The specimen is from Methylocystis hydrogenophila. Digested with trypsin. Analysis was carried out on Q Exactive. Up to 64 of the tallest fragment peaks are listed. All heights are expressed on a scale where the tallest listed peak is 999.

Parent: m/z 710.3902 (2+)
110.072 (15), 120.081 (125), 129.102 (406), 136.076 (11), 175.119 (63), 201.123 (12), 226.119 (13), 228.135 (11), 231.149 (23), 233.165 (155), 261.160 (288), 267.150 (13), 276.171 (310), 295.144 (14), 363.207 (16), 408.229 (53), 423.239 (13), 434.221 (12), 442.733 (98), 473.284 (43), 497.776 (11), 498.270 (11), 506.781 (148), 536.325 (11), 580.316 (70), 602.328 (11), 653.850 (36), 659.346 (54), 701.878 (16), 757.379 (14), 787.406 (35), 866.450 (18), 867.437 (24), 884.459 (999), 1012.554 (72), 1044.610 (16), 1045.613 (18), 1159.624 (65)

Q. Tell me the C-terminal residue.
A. R, arginine.

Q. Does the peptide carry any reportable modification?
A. No, nothing to report.

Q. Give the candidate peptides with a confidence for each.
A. {"LFFKPQGEGGAIR": "confident, 99%"}

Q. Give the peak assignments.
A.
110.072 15 ?
120.081 125 imm. F
129.102 406 ?
136.076 11 ?
175.119 63 y1
201.123 12 ?
226.119 13 int PQ
228.135 11 ?
231.149 23 ?
233.165 155 a2
261.160 288 b2
267.150 13 int FF-CO
276.171 310 int FK
295.144 14 int FF
363.207 16 ?
408.229 53 b3
423.239 13 int FFK
434.221 12 y9-NH3²⁺
442.733 98 y9²⁺
473.284 43 y5
497.776 11 y10-H2O²⁺
498.270 11 y10-NH3²⁺
506.781 148 y10²⁺
536.325 11 b4
580.316 70 y11²⁺
602.328 11 y6
653.850 36 y12²⁺
659.346 54 y7
701.878 16 prec-NH3²⁺
757.379 14 ?
787.406 35 y8
866.450 18 y9-H2O
867.437 24 y9-NH3
884.459 999 y9
1012.554 72 y10
1044.610 16 ?
1045.613 18 ?
1159.624 65 y11

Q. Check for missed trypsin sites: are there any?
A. It has none.

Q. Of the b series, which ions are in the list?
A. b2, b3 and b4.

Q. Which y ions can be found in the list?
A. y1, y5, y6, y7, y8, y9, y10, y11 and y12.

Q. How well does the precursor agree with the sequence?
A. Calc. m/z 710.3908, error -0.8 ppm.